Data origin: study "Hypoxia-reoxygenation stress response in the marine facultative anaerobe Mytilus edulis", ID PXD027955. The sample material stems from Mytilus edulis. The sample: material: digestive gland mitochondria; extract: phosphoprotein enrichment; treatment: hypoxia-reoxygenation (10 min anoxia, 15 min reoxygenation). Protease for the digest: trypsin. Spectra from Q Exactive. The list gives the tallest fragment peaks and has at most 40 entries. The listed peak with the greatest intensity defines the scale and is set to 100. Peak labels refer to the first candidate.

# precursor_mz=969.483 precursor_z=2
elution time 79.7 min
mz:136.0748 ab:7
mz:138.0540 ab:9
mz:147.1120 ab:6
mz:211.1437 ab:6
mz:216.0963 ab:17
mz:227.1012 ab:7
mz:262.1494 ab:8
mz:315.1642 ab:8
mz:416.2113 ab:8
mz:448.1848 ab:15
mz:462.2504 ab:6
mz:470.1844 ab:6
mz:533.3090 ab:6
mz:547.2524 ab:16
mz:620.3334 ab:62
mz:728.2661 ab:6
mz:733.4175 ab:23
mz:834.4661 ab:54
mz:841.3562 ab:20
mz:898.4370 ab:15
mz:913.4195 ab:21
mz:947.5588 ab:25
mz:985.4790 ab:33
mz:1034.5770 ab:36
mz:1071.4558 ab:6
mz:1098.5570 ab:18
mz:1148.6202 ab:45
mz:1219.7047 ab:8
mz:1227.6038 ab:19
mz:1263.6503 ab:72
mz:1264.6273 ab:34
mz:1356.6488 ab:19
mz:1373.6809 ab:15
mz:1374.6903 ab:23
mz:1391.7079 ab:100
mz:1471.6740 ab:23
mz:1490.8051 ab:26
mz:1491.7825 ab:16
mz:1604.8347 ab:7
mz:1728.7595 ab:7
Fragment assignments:
* 262.15 = y2 +SR
* 533.31 = y5 +GTI
* 620.33 = y6 +S
* 733.42 = y7 +I
* 834.47 = y8 +T
* 947.56 = y9 +L
* 1034.58 = y10 +S
* 1148.62 = y11 +N
* 1263.65 = y12 +D
* 1391.71 = y13 +Q
* 1604.83 = y15 +NV
* 448.18 = b4
* 547.25 = b5 +V
* 1373.68 = y13-H2O
* 1374.69 = y13-NH3
* 216.10 = TN internal
* 315.16 = TNV internal
* 416.21 = TTNV internal
Candidate peptides: {"MTTNVQDNSLTISGTISR": "99%"}
Calculated monoisotopic mass: 1936.9524 Da | Share of listed intensity explained: 63% | Backbone bonds with an ion: 12 of 17 | Precursor neutral mass: 1936.951 Da | Residues the ladder does not order: M1-T3, G14-I16, S17-R18